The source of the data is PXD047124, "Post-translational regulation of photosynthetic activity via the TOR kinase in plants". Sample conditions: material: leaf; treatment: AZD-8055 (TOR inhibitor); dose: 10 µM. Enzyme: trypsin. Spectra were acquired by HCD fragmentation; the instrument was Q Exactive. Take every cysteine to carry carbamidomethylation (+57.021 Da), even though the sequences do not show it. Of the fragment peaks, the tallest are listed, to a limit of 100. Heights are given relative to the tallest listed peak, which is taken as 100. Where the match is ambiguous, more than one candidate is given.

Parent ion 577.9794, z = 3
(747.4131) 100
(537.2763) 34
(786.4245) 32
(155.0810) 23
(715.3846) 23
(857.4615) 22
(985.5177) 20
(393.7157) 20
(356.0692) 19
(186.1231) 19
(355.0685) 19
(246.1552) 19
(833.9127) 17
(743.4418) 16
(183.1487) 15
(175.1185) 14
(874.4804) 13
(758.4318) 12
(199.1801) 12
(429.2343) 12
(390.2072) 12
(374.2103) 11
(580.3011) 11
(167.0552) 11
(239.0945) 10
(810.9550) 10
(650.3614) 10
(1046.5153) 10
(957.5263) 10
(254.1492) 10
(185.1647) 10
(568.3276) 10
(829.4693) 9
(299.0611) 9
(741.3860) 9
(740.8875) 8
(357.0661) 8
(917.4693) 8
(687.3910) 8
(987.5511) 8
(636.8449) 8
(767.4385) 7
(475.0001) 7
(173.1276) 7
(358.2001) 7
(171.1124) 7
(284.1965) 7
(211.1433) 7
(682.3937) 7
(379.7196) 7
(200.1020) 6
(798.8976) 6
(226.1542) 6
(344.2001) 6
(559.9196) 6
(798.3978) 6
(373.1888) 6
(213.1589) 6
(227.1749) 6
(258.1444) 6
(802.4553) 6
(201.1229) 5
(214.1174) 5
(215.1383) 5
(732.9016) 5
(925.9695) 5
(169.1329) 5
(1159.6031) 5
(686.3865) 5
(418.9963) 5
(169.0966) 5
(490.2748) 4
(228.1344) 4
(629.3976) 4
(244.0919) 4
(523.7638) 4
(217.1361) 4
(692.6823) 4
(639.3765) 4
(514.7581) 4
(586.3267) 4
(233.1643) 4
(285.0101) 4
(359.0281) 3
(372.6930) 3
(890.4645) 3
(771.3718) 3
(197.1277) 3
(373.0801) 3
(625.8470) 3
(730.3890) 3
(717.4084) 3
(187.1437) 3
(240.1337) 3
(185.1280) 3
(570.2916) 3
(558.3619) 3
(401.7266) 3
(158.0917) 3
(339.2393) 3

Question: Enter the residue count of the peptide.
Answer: The peptide has 17 residues.

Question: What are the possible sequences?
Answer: SRLPGGFAAQPIFGTGR
Estimated confidence: 0.99
Not ruled out: none

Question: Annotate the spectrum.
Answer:
158.09 y1-NH3
175.12 y1
358.20 b7^2
374.21 y7^2
390.21 y4
393.72 b8^2
429.23 b9^2
537.28 y5
650.36 y6
687.39 a7
715.38 b7
730.39 y7-NH3
747.41 y7
758.43 a8
786.42 b8
829.47 a9
857.46 b9
957.53 a10
985.52 b10

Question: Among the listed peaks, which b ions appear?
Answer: b7, b8, b9 and b10.

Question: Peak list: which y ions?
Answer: y1, y4, y5, y6 and y7.

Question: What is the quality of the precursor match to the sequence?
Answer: The m/z calculates to 577.9812, so the error is -3.0 ppm.